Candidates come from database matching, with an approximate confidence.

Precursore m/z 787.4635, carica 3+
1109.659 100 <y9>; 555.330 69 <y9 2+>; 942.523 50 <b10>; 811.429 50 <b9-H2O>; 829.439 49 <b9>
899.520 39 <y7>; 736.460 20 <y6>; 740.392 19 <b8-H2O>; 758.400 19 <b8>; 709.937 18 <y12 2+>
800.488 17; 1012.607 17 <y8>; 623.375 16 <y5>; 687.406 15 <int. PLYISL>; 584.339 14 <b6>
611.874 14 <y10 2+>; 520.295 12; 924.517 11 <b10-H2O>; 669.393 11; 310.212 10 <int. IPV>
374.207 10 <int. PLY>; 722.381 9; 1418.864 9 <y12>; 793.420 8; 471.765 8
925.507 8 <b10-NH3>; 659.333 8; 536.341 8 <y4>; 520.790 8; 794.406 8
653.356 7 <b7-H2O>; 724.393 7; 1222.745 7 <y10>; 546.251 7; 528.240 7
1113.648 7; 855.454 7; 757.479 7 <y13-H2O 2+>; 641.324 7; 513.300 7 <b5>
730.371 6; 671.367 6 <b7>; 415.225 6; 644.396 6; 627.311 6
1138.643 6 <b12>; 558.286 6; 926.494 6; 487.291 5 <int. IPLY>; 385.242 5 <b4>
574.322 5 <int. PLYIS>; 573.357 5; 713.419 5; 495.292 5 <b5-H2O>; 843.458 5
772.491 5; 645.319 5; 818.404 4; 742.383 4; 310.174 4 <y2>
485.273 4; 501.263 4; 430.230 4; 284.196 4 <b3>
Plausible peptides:
* ALVTQASSAIPVIPLYISLLYK [0.99]
PTMs: none
Chemical formula: C113H186N24O30
Monoisotopic mass: 2359.3767 Da
Precursor mass error: -3.4 ppm
Intensity explained: 75%
Cleavages seen: 16 of 21
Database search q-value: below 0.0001
Precursor neutral mass: 2359.369 Da
Likely also present: TGFGVENILAAIIEK [z=2] - 573.36 y5, 644.40 y6, 818.40 b8, 1113.65 y10

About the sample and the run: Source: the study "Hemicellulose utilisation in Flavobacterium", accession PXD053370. Origin (species): Flavobacterium sp. F52. The sample: strain: DSM2064 (UW101); material: whole cells; medium: minimal A medium with xyloglucan. The proteins had been digested by trypsin. Measurements were performed with Orbitrap Fusion as the instrument.